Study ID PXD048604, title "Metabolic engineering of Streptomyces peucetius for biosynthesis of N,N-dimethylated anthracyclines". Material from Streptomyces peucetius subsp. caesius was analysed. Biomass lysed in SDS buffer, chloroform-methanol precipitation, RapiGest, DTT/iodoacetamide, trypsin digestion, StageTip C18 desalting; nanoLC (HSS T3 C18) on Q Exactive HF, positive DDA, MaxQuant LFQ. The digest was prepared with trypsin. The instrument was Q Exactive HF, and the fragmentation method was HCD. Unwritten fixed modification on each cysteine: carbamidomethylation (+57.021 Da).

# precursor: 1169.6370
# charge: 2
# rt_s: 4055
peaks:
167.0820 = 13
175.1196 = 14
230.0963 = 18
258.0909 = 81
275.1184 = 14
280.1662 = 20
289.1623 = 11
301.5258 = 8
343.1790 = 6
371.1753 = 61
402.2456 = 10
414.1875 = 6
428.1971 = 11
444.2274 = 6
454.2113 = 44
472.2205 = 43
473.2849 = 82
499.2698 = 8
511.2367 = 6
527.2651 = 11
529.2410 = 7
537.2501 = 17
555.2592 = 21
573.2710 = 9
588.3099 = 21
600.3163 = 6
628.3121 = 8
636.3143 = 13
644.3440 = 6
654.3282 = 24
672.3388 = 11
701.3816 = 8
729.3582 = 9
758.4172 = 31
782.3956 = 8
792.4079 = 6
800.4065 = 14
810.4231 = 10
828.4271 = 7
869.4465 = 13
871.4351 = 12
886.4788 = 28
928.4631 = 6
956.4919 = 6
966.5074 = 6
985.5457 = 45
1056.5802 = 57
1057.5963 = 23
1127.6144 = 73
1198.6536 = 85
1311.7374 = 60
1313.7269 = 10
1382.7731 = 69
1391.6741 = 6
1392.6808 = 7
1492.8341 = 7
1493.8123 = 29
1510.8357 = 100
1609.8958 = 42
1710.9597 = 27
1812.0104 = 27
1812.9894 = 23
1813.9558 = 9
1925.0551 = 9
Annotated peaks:
175.1196 → y(1)+
230.0963 → int. PC-CO
258.0909 → int. PC
289.1623 → y(2)+
371.1753 → int. PCL
402.2456 → y(3)+
414.1875 → b(4)+
472.2205 → int. PCLT
473.2849 → y(4)+
499.2698 → a(5)+
527.2651 → b(5)+
573.2710 → int. PCLTT
588.3099 → y(5)+
600.3163 → a(6)+
628.3121 → b(6)+
672.3388 → int. PCLTTV
729.3582 → b(7)+
758.4172 → y(7)+
810.4231 → b(8)-H2O+
828.4271 → b(8)+
869.4465 → y(8)-NH3+
886.4788 → y(8)+
956.4919 → b(9)+
985.5457 → y(9)+
1056.5802 → y(10)+
1127.6144 → y(11)+
1198.6536 → y(12)+
1311.7374 → y(13)+
1382.7731 → y(14)+
1492.8341 → y(15)-H2O+
1493.8123 → y(15)-NH3+
1510.8357 → y(15)+
1609.8958 → y(16)+
1710.9597 → y(17)+
1812.0104 → y(18)+
1925.0551 → y(19)+
Top candidate: GVPCLTTVQALAAAVQGIDALNR
Confidence in the match: 99%
PTMs: only the fixed ones
Formula: C100H172N30O32S
Calculated monoisotopic mass: 2337.2475 Da
Backbone bonds with an ion: 18 of 22
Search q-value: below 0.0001
Neutral mass: 2337.259 Da
Order not fixed by the main ion series: G1-C4, G17-I18